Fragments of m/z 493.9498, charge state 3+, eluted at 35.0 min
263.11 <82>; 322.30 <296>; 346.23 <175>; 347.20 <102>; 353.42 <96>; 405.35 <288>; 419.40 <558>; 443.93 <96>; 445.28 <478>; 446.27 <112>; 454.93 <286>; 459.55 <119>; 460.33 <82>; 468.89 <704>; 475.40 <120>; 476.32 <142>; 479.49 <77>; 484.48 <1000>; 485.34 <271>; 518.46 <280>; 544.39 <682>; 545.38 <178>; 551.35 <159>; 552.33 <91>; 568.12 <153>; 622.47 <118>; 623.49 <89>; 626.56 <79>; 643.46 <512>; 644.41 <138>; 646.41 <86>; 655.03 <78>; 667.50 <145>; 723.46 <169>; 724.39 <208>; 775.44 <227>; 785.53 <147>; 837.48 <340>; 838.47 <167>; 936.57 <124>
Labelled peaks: 346.23: y3; 445.28: y4; 544.39: y5; 643.46: y6; 322.30: y6^2; 724.39: b7; 837.48: b8; 419.40: b8^2; 936.57: b9; 468.89: b9^2; 518.46: b10^2; 568.12: b11^2; 626.56: y6-NH3; 667.50: b13^2 or b6; 446.27: y4 M+1; 545.38: y5 M+1; 644.41: y6 M+1; 838.47: b8 M+1
ID: LTHMPSGIVVVAQK (probable, 90%)
Chemical formula: C66H114N18O18S | Mass error: -0.2 ppm | Backbone bonds with an ion: 5 of 13 | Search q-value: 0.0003

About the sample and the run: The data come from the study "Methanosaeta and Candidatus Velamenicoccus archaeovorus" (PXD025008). The sample: run type: fraction series; organism: Methanosaeta and Candidatus Velamenicoccus archaeovorus (enrichment culture); material: cells; medium: methanogenic medium with limonene as carbon source; fraction: gel slice 10. Peptides were produced with trypsin as the protease. Spectra were acquired by CID fragmentation; the instrument was LTQ Orbitrap Velos. Expect fragment mass errors of up to 0.5 m/z.